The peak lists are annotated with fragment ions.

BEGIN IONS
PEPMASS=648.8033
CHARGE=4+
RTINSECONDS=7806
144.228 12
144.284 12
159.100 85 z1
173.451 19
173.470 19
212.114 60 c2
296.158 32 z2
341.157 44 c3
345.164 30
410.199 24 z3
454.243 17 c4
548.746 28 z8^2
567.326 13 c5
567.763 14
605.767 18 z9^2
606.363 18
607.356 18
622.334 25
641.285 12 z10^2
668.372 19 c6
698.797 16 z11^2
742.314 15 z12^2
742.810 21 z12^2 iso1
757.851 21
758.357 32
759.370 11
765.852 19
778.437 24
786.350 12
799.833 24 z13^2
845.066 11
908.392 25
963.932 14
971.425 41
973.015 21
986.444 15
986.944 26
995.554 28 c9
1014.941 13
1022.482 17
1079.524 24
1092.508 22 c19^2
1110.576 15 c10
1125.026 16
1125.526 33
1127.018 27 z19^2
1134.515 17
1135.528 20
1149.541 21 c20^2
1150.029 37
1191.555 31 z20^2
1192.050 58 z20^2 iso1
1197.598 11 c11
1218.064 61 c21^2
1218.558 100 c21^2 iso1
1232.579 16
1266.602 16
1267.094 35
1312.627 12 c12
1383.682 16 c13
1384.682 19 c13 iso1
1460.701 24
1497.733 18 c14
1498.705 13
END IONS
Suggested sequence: HGELITVLDDSDANWWQGENHR
Confidence in the match: 0.99
Theoretical neutral mass: 2591.1789 Da | Share of listed intensity explained: 55% | Bonds covered: 14 of 21 | Observed mass: 2591.184 Da | Order not fixed by the main ion series: H1-G2, V7-D9, W15-E19

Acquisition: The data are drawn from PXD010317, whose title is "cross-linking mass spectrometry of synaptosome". Source organism: Mus musculus. Sample conditions: run type: fraction series; strain: C57BL/6; material: hippocampus; extract: synaptosome fraction; treatment: DSSO cross-linking; fraction: SCX fraction 19. Protein digestion was performed with trypsin. Precursors were fragmented using ETD; instrument: LTQ Orbitrap Elite.